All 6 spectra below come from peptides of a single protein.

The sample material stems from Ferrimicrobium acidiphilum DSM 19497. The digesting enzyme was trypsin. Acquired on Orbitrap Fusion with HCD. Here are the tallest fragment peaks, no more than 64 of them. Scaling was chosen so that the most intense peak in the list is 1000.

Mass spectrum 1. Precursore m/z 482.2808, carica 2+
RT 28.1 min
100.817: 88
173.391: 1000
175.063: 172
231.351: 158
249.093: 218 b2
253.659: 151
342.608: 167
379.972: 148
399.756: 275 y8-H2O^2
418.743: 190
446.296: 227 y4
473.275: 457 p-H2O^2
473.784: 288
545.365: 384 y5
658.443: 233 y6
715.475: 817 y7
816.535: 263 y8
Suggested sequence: M[Oxidation]TGLVSVLK (confident, 99%)

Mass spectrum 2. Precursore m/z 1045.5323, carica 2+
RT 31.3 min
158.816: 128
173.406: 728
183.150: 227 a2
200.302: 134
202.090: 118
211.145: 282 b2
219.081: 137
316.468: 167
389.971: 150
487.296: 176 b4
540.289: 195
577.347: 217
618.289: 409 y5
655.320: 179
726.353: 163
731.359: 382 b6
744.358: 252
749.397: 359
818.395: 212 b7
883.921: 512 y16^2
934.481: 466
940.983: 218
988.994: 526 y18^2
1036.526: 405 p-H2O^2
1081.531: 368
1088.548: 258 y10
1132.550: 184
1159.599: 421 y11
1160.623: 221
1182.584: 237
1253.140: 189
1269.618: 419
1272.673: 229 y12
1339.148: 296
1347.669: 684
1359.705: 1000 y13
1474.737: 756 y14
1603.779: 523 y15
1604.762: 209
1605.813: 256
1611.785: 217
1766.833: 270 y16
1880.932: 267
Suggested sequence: LPLYEN[Deamidated]SLAGGSLRPVC[Carbamidomethyl]DK (confident, 99%)

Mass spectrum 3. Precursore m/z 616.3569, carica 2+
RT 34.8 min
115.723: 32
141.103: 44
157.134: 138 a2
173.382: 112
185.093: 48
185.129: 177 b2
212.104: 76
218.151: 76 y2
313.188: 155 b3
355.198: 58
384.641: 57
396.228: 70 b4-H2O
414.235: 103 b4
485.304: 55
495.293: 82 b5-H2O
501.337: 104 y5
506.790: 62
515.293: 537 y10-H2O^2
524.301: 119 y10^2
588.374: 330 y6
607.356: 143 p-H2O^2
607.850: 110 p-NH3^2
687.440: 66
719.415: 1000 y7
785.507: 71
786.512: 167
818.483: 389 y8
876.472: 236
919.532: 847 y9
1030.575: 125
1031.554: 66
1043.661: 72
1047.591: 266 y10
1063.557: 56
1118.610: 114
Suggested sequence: LAQTVMSGLLAK (confident, 99%)

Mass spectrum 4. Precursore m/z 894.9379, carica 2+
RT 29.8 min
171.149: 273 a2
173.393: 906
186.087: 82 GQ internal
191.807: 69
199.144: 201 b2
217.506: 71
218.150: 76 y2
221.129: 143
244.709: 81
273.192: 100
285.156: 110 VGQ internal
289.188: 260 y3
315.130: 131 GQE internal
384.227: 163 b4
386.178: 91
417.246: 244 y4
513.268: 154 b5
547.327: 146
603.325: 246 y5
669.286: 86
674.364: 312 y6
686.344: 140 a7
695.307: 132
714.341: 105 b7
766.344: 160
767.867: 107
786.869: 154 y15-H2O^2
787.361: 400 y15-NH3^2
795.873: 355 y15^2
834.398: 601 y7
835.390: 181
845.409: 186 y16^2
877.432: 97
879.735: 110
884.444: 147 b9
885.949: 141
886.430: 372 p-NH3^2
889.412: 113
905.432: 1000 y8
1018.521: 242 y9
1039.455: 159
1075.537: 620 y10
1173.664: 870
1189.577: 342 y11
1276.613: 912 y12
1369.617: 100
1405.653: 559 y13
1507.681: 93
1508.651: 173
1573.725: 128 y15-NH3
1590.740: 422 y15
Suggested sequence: VVGQESNGLAC[Carbamidomethyl]AWQAAK (confident, 99%)

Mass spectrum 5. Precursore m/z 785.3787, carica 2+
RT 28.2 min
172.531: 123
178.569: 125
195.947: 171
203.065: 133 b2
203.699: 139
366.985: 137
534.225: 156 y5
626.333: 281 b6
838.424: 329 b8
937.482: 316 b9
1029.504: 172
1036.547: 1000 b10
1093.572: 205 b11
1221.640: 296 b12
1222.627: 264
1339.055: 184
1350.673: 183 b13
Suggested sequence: DSGRPLPDVVGQESN (confident, 99%)

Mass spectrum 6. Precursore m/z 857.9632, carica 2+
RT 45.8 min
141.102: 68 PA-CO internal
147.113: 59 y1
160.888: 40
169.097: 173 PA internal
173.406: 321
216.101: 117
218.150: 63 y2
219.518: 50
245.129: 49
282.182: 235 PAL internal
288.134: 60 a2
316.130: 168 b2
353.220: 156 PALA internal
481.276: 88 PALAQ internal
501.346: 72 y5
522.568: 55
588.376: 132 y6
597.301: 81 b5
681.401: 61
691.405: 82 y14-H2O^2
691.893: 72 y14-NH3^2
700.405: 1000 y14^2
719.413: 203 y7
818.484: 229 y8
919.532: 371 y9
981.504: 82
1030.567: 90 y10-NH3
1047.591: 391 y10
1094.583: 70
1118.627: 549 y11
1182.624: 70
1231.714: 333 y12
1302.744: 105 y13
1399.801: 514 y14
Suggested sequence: WEPALAQTVMSGLLAK (confident, 99%)

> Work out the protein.
Periplasmic binding protein domain-containing protein (FEAC_28220, A0A0D8FQN3).

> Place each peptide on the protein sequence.
MTGLVSVLK (216-224), WEPALAQTVMSGLLAK (245-260), LAQTVMSGLLAK (249-260), DSGRPLPDVVGQESN (286-300), VVGQESNGLACAWQAAK (294-310), LPLYENSLAGGSLRPVCDK (352-370).

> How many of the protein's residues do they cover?
Coverage: 69 of 398 residues, 17%.